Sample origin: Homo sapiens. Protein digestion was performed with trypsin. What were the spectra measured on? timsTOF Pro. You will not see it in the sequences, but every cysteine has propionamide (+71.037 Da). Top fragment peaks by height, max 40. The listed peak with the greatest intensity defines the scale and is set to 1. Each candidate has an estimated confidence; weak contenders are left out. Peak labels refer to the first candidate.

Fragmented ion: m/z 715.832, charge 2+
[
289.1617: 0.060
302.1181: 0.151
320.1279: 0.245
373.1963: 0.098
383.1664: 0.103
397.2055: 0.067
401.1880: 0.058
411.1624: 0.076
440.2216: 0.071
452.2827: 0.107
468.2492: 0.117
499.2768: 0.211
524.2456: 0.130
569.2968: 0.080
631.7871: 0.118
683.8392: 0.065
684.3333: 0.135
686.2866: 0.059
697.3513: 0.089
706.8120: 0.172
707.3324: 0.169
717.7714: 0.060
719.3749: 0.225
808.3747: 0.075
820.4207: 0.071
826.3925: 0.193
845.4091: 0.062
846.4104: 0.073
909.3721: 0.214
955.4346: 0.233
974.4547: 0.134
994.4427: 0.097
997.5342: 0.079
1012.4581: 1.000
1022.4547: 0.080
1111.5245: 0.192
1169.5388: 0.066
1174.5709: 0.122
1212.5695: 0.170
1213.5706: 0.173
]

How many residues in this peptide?
A total of 13 residues.

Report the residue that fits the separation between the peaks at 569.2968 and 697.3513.
The spacing of 128.0545 matches glutamine (Q), whose residue mass is 128.0586.

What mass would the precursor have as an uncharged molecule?
1429.649 Da = 2 × (m/z − 1.00728).

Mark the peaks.
y3 = 397.2055 | y4 = 468.2492 | y5 = 569.2968 | y6 = 697.3513 | y7 = 826.3925 | y8 = 955.4346 | y9 = 1012.4581 | y10 = 1111.5245 | y11 = 1212.5695 | b3 = 320.1279 | y7-H2O = 808.3747 | y9-H2O = 994.4427 | b3-H2O = 302.1181 | b4-H2O = 401.1880 | p-H2O^2 = 706.8120 | y11+i = 1213.5706

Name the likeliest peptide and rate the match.
SMTVGEEQTASYK
Confidence: 99%
Not ruled out: none

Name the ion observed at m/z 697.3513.
m/z 697.3513: y6, the last 6 residues (QTASYK), charge 1+.

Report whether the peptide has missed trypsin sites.
Missed sites: 0.